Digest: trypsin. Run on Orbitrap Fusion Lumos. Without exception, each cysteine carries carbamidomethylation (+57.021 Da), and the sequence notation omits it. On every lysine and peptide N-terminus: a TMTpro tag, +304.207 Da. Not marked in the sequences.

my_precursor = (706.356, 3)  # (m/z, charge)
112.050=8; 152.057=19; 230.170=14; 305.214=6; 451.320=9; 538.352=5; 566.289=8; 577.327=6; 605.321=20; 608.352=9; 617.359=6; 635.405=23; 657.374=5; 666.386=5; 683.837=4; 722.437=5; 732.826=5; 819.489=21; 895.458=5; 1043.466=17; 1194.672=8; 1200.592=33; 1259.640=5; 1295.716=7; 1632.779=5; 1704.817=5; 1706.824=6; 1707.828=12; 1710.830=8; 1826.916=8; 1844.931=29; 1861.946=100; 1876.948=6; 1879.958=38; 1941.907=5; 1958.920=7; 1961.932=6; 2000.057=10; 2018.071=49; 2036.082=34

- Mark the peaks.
  y1 +K = 451.320, y2 +S = 538.352, y3 +P = 635.405, y4 +S = 722.437, y5 +P = 819.489, b3 +GNE = 605.321, b8^2 = 566.289, b9-H3PO4 = 1200.592, b11-H2O^2 = 732.826, a3 = 577.327, cleaved tag = 305.214

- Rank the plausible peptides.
  GNEPGSERS[Phospho]PSPSK
P(correct): 0.95

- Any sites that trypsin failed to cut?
  1 missed: after R8.